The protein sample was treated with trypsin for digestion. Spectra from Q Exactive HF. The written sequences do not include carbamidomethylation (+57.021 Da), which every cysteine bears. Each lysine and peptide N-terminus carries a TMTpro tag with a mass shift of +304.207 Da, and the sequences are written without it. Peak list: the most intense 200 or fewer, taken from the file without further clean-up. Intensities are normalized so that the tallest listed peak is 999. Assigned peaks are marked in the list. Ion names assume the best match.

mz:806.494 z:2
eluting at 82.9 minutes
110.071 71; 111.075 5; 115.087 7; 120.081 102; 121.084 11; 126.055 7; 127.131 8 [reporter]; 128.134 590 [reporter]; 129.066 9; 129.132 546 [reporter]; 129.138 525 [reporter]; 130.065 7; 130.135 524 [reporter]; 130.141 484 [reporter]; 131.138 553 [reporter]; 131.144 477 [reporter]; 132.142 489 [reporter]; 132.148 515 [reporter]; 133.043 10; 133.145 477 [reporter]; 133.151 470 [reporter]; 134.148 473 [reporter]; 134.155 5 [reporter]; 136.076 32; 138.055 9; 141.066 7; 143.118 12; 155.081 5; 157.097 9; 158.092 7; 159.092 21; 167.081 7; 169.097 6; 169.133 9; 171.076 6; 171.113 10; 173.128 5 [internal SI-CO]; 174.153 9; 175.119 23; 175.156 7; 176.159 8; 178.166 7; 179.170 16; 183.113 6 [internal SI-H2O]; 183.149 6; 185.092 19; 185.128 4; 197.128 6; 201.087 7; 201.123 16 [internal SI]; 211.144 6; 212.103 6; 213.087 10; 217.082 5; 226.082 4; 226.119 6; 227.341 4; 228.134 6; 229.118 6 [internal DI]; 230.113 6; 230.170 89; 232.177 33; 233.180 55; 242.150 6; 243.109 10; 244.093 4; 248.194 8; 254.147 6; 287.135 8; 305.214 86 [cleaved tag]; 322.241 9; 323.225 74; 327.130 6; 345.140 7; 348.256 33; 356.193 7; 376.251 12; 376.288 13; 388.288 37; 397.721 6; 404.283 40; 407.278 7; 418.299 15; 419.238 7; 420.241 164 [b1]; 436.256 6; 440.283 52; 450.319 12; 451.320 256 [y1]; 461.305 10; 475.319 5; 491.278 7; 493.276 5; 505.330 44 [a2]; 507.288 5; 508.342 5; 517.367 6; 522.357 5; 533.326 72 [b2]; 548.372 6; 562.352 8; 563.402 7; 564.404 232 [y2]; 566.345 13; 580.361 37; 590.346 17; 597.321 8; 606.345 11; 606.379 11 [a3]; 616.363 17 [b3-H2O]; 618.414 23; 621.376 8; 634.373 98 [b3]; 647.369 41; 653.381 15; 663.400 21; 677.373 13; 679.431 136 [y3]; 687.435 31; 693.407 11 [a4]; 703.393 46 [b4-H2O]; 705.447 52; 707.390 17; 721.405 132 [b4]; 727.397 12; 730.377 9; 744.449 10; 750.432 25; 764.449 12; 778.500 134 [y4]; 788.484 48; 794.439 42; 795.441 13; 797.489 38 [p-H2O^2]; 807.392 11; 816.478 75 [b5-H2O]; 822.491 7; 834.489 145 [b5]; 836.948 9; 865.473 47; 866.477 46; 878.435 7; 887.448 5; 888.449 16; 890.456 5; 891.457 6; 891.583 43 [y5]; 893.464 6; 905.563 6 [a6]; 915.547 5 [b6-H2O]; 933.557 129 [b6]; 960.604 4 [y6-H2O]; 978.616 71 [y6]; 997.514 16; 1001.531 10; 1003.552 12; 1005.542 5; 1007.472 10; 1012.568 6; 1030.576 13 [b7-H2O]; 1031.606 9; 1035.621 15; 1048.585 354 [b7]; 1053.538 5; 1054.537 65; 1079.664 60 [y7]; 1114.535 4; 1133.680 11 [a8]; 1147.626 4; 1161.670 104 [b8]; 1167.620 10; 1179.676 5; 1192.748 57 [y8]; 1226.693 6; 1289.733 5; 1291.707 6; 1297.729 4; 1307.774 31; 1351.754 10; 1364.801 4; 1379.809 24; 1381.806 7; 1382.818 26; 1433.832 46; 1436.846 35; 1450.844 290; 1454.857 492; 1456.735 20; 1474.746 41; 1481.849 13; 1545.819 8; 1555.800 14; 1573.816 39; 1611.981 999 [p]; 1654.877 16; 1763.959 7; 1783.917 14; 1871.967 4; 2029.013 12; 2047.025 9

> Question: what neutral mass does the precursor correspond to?
1610.973 Da. Working: subtract the proton mass 1.00728 from the m/z, then multiply by 2.

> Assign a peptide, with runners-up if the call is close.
{"DLTSIVDIK": "99%"}

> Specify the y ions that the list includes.
y1, y2, y3, y4, y5, y6, y7 and y8.

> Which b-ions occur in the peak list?
b1, b2, b3, b4, b5, b6, b7 and b8.

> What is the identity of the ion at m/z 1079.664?
The peak at m/z 1079.664 is y7: the last 7 residues (TSIVDIK), charge 1+.

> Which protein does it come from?
RCR-type E3 ubiquitin transferase (Mycbp2, A0A8I6A2N3), residues 3931 to 3939.